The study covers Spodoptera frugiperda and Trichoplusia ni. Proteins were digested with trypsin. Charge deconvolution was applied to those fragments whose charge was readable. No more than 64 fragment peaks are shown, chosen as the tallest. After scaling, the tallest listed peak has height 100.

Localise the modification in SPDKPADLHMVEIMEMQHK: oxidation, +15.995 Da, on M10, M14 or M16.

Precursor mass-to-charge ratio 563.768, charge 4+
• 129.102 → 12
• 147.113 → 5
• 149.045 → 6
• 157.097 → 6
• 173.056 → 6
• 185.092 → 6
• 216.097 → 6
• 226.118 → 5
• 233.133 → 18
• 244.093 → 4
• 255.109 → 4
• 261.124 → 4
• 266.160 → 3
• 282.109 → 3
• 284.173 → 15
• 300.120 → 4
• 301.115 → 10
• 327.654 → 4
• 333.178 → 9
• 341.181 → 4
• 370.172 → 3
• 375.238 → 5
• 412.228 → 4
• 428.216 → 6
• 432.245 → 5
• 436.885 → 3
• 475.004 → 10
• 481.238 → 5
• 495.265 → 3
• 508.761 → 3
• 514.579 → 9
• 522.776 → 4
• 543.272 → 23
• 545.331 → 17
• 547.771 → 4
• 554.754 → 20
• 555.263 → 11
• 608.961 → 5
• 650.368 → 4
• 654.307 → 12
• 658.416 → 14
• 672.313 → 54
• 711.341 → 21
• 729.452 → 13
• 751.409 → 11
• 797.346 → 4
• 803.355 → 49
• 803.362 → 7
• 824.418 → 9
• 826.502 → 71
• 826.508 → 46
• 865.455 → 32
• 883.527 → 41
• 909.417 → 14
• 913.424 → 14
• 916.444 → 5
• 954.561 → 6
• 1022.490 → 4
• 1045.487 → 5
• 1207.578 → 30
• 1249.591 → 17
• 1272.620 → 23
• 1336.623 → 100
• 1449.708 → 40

Answer: M10 (SPDKPADLHM[Oxidation]VEIMEMQHK). With the modification on M10 there is a fit to y_6+ at 803.355, b_12+ at 1336.623 and b_13+ at 1449.708; with it on M14 there is not. Judged by y_5+ at 672.313, y_6+ at 803.355 and b_12+ at 1336.623, the fit is to M10 and not to M16.

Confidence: secure
Peaks accounted for:
1336.623,b_12+
672.313,y_5+
803.355,y_6+
1449.708,b_13+
1207.578,b_11+
543.272,y_4+
1272.620,b_12-CH4SO+
711.341,b_7+
554.754,b_10++
284.173,y_2+
129.102,y_1-H2O+
654.307,y_5-H2O+
824.418,b_8+
514.579,y_12+++
185.092,b_2+
428.216,b_4+
157.097,a_2+
916.444,y_7+
481.238,b_9++
147.113,y_1+
1045.487,y_8+
608.961,y_15+++
412.228,y_3+
341.181,int(PDK)
300.120,b_3+
327.654,y_5-H2O++
547.771,parent-CH4SO++++
370.172,b_10+++
282.109,b_3-H2O+
266.160,y_2-H2O+